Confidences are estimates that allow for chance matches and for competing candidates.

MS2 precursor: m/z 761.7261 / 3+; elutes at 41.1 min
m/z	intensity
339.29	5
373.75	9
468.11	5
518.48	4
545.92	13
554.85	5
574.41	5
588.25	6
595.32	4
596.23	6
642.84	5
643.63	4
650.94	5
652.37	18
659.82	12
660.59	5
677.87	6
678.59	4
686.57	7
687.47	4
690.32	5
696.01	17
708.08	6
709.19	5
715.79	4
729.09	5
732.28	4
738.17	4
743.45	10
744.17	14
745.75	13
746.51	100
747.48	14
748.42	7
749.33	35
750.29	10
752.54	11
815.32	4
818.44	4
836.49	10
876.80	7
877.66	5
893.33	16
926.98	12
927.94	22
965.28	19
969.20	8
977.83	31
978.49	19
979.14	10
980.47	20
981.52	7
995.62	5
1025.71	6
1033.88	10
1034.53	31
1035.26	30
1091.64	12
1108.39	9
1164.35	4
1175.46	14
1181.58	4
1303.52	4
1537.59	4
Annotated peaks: [(746.51, "y7"), (373.75, "y7^2"), (893.33, "y8"), (980.47, "y9"), (1108.39, "y10"), (554.85, "y10^2"), (659.82, "y12^2"), (595.32, "b5"), (965.28, "b8"), (1175.46, "b10"), (588.25, "b10^2"), (1303.52, "b11"), (652.37, "b11^2"), (696.01, "b12^2"), (1537.59, "b13"), (969.20, "b17^2"), (545.92, "y10-H2O^2"), (650.94, "y12-H2O^2"), (690.32, "b6-H2O"), (1034.53, "a9"), (747.48, "y7 isotope"), (981.52, "y9 isotope")]
Possible identities: {"KGDFFLQEPIQSFPMGNSLK": "99%"}
Modifications: none; Elemental formula: C105H159N25O30S; Backbone bonds with an ion: 7 of 19; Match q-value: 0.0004; From protein: Homocysteine biosynthesis protein (FXB42_07400, A0A5D0WPP2); Position in protein: 359-378; Observed mass: 2282.156 Da

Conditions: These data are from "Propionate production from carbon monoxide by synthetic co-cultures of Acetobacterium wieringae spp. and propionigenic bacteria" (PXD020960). The study covers Acetobacterium wieringae and Anaerotignum neopropionicum DSM 3847. Proteins were proteolysed with trypsin. Fragmentation was carried out by CID, with LTQ Orbitrap as the instrument. Fragments were measured at unit resolution, so match them within 0.5 m/z.